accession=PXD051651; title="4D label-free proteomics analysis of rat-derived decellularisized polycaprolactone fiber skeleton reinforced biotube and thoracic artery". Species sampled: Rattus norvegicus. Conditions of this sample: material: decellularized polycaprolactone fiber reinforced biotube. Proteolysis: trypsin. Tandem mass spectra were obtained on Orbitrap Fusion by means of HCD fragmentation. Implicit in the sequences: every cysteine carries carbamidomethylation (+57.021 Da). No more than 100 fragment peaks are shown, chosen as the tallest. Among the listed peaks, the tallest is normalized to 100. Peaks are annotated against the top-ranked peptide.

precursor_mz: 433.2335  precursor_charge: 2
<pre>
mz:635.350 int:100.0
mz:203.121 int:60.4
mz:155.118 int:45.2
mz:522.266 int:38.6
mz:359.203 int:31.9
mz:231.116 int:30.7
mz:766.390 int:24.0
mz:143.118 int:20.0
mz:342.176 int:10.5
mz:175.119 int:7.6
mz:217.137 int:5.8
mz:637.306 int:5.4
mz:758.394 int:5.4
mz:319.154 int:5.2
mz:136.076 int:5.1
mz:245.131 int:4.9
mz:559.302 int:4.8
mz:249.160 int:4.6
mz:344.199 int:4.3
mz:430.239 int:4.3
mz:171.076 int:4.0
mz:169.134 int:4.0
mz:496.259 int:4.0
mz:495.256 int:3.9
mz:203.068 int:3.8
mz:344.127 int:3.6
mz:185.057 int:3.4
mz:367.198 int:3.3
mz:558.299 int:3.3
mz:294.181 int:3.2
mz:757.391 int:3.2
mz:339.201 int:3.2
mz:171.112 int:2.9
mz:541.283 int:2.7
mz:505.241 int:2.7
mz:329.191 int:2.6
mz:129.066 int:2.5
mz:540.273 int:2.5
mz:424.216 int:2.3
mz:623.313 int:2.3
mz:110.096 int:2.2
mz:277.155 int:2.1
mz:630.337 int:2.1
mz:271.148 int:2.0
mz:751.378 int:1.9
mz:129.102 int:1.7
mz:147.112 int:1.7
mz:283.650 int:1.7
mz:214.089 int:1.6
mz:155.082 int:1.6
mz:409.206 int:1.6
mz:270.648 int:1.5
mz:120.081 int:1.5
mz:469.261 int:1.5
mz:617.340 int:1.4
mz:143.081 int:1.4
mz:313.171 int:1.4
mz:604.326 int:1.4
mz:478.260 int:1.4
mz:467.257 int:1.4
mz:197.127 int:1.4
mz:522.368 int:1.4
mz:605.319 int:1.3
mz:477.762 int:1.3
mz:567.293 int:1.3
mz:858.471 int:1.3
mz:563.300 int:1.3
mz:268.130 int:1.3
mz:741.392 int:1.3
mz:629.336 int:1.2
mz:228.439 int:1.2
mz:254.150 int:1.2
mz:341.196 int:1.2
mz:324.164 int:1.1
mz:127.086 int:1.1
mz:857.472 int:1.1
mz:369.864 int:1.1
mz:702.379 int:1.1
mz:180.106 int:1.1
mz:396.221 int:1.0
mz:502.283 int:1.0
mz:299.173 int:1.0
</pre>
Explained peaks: 175.119 y_1, 359.203 y_3, 522.266 y_4, 635.350 y_5, 766.390 y_6, 231.116 b_2, 344.199 b_3, 341.196 y_3-18, 342.176 y_3-17, 505.241 y_4-17, 617.340 y_5-18, 203.121 a_2, 217.137 internal ML-28, 245.131 internal ML, 249.160 internal LY-28, 277.155 internal LY, 136.076 Imm-Y
Peptide: VMLYPSR [99%]
Modified residues: none | Molecular formula: C39H64N10O10S | Mass error: -0.4 ppm | Intensity explained: 62%